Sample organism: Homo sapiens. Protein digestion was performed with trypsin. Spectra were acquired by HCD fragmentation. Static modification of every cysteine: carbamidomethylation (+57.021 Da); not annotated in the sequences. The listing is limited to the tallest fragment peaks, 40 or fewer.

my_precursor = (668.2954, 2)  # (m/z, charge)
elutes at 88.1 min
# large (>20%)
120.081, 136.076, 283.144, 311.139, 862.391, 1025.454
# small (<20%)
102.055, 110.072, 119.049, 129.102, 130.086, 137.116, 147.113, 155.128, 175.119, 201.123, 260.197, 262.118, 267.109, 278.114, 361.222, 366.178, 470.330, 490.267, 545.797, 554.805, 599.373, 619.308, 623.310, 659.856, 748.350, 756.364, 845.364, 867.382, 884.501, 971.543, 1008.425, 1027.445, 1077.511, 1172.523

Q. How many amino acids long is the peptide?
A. Its length is 10 residues.

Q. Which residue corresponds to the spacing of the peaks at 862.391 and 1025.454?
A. Here the gap is 163.063, a match for tyrosine (Y) with its residue mass of 163.063.

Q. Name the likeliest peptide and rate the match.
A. YFYNQ[Deamidated]EESVR
Probability correct: 0.99

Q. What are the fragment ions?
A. [(102.055, "imm. E"), (120.081, "imm. F"), (136.076, "imm. Y"), (175.119, "y1"), (278.114, "int YN"), (283.144, "a2"), (311.139, "b2"), (361.222, "y3"), (490.267, "y4"), (619.308, "y5"), (748.350, "y6"), (845.364, "y7-NH3"), (862.391, "y7"), (1008.425, "y8-NH3"), (1025.454, "y8"), (1172.523, "y9")]

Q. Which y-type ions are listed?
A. y1, y3, y4, y5, y6, y7, y8 and y9.